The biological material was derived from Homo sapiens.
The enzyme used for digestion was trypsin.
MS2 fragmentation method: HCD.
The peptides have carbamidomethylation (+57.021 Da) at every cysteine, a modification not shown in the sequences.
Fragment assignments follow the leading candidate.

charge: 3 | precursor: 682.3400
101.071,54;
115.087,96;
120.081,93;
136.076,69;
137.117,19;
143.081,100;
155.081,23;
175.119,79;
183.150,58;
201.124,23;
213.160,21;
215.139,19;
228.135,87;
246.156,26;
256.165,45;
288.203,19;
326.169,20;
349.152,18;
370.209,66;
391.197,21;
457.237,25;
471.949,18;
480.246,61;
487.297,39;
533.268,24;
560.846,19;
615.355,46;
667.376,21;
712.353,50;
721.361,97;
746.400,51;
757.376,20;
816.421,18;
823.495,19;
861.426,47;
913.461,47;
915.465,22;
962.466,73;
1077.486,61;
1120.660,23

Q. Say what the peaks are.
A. 175.119 y1, 246.156 y2, 487.297 y4, 615.355 y5, 746.400 y6, 861.426 y7, 962.466 y8, 1077.486 y9, 721.361 y13++, 143.081 b1, 256.165 b2, 370.209 b3, 533.268 b4, 712.353 y13-H2O++, 115.087 a1, 155.081 internal-PG, 228.135 internal-LN, 326.169 internal-PLD, 349.152 internal-NYA, 391.197 internal-LNY, 480.246 internal-PGPLD, 101.071 Q immonium, 136.076 Y immonium

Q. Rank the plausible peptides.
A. {"(carb)-VLNYAPGPLDTDMQQLAR": 0.99}

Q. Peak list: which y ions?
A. y1, y2, y4, y5, y6, y7, y8, y9 and y13.

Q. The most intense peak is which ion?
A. m/z 143.081 is b1: the first residue (V), charge 1+.